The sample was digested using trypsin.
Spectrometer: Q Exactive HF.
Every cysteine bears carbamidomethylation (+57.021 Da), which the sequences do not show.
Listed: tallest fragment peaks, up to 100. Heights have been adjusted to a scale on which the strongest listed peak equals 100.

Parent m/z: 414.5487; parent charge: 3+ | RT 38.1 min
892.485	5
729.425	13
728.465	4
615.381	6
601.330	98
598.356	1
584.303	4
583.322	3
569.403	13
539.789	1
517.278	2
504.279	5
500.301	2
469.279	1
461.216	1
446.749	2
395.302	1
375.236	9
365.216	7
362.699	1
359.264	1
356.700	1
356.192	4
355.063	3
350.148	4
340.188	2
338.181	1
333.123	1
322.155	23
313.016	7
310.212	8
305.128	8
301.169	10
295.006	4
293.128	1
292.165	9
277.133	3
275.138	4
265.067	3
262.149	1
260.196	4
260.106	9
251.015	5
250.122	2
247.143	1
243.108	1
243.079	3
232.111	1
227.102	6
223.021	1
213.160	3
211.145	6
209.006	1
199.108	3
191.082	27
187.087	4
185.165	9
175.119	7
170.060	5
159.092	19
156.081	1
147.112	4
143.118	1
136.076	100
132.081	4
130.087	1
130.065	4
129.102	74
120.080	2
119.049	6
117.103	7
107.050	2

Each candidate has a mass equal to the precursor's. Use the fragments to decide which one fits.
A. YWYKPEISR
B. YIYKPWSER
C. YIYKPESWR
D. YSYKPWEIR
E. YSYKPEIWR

Selected: A, YWYKPEISR. Ion matches (b and y): 12 for A, 2 for B, 2 for C, 2 for D and 2 for E.

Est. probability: 99%
Assigned peaks:
immonium Y: 136.076
y5: 601.330
a2: 322.155
immonium W: 159.092
y6: 729.425
y5++: 301.169
y3: 375.236
y5-H2O++: 292.165
y6++: 365.216
y1: 175.119
PE internal: 227.102
y4: 504.279
y7: 892.485
y5-NH3: 584.303
b2: 350.148
PE-CO internal: 199.108
y5-H2O: 583.322
y7++: 446.749
PEI internal: 340.188
y2: 262.149
y8++: 539.789
y6-NH3++: 356.700